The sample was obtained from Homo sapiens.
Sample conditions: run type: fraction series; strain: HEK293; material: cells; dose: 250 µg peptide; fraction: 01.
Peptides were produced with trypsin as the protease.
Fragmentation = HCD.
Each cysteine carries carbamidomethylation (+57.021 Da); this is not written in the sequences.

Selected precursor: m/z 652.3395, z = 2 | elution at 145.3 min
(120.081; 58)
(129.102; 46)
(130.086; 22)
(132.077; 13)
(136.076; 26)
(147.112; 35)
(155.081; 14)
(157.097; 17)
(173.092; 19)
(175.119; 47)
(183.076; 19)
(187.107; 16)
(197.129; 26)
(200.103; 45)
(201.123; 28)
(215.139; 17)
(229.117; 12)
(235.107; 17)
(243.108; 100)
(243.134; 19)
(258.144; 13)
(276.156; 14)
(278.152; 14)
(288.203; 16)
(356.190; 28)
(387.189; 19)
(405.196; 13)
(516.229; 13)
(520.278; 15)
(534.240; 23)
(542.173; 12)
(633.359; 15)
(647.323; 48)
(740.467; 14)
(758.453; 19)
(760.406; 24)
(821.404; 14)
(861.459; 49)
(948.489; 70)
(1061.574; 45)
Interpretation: (+43.01)-AQLSTILEEEK - secure, 99%
Formula: C55H94N14O22
Theoretical neutral mass: 1302.6667 Da
Protein: Focal adhesion kinase 1 (PTK2, Q05397)
Location: 674-684
Protein's organism: Homo sapiens
Measured neutral mass: 1302.664 Da
What each peak is:
- 129.102: y1-H2O
- 130.086: y1-NH3
- 147.112: y1
- 197.129: internal-TI-H2O
- 201.123: internal-LS
- 215.139: internal-TI
- 243.108: b2
- 243.134: internal-LE
- 258.144: y2-H2O
- 276.156: y2
- 356.190: b3
- 387.189: y3-H2O
- 405.196: y3
- 516.229: y4-H2O
- 534.240: y4
- 647.323: y5
- 760.406: y6
- 861.459: y7
- 948.489: y8
- 1061.574: y9